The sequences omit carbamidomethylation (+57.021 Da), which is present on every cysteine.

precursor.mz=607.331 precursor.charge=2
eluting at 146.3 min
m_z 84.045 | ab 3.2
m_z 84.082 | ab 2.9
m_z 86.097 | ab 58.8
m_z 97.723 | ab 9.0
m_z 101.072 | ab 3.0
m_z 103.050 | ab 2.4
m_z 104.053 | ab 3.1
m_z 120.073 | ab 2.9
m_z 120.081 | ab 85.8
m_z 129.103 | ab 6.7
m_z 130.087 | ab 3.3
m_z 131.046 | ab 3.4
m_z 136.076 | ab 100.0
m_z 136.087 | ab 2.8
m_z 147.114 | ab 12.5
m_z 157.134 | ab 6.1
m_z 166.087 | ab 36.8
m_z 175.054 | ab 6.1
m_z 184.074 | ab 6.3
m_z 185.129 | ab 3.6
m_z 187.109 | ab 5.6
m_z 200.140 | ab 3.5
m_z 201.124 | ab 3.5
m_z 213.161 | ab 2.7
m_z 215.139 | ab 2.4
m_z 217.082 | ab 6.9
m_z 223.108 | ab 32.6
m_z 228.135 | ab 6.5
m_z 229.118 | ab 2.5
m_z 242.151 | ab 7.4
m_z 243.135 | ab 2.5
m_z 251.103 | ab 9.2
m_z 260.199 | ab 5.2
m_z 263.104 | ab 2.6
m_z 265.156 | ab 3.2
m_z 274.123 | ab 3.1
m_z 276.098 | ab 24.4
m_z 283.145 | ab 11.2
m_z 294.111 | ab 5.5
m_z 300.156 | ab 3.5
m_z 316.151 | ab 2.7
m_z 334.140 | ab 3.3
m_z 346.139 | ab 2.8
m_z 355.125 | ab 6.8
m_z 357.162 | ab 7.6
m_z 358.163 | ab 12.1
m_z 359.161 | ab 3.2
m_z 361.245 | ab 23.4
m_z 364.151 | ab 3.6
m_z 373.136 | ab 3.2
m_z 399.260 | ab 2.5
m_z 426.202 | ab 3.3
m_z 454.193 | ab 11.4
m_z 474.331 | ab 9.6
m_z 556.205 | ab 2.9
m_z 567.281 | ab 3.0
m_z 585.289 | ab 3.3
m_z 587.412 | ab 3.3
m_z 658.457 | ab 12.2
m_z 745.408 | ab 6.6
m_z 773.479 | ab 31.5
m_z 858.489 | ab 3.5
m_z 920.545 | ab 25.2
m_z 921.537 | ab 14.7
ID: [Carbamyl]-SYFDALITLK [fairly confident, 90%]
Mods: carbamylation on the N-terminus; Monoisotopic mass: 1212.6390 Da; Matched intensity: 63%; Backbone bonds with an ion: 9 of 9; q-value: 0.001; Source protein: Gelsolin-like domain-containing protein (NEMVEDRAFT_v1g98719, A7RZ87); Protein positions: 144-153; Taxon: Nematostella vectensis; Neutral mass: 1212.647 Da
Explained peaks:
147.114 → y1
260.199 → y2
361.245 → y3
474.331 → y4
587.412 → y5
658.457 → y6
773.479 → y7
920.545 → y8
131.046 → b1
294.111 → b2
556.205 → b4
129.103 → y1-H2O
130.087 → y1-NH3
276.098 → b2-H2O
103.050 → a1
157.134 → internal AL-CO
185.129 → internal AL
215.139 → internal IT
263.104 → internal FD
300.156 → internal DAL
334.140 → internal FDA
399.260 → internal ALIT
84.082 → imm(K-NH3)
86.097 → imm(L/I)
120.081 → imm(F)
136.076 → imm(Y)

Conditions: The analysed material came from Nematostella vectensis. Conditions of this sample: material: whole polyps (3 females pooled); strain: North Carolina population; treatment: control (20 °C, normal conditions). Digestion protease: trypsin. Mass spectrometer Q Exactive, fragmentation HCD.